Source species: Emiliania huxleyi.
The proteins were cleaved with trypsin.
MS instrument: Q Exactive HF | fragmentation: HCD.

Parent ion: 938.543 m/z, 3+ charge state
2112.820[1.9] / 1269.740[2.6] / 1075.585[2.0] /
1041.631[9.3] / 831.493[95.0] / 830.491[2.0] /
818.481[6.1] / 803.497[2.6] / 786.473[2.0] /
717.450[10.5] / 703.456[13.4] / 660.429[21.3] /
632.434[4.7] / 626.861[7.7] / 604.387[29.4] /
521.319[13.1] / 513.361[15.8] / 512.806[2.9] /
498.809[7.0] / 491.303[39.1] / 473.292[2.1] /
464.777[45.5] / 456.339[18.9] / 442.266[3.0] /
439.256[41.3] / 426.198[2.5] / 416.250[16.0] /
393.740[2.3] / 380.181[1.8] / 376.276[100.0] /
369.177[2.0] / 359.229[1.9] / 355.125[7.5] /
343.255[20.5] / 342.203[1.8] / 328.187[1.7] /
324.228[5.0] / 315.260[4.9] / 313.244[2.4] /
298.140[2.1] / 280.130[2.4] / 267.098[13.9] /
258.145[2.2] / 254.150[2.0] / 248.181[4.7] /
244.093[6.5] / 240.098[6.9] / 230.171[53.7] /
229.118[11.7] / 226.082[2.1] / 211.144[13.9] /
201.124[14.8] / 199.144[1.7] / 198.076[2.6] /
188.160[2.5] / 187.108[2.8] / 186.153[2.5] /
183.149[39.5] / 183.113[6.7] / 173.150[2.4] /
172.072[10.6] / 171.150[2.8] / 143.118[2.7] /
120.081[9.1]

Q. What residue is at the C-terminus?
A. The residue is lysine (K).

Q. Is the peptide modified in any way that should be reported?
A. Yes, a TMT 6/10/11-plex tag on the N-terminus and a TMT 6/10/11-plex tag on K22.

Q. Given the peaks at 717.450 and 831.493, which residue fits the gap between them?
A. Gap 114.043: asparagine (N), residue mass 114.043.

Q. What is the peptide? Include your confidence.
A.
* (tmt)-LIGFGNPLLDISAVVEQDVLDK(tmt) - 99%

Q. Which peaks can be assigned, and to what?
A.
376.276 y_1
491.303 y_2
604.387 y_3
703.456 y_4
818.481 y_5
1075.585 y_7
343.255 b_1
456.339 b_2
513.361 b_3
660.429 b_4
717.450 b_5
831.493 b_6
1041.631 b_8
1269.740 b_10
473.292 y_2-H2O
315.260 a_1
632.434 a_4
803.497 a_6
171.150 internal VV-CO
172.072 internal GN
183.113 internal IS-H2O
183.149 internal PL-CO
199.144 internal VV
201.124 internal IS
211.144 internal PL
229.118 internal LD
244.093 internal QD
258.145 internal SAV
324.228 internal PLL
328.187 internal VVE
342.203 internal LLD
439.256 internal PLLD
120.081 Imm-F
230.171 whole tag

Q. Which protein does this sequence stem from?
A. Adenosine kinase (EMIHUDRAFT_434127, R1F2Z0), residues 6 to 27.

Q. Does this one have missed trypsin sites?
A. Zero missed sites.

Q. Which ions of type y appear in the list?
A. y1, y2, y3, y4, y5 and y7.

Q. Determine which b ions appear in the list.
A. b1, b2, b3, b4, b5, b6, b8 and b10.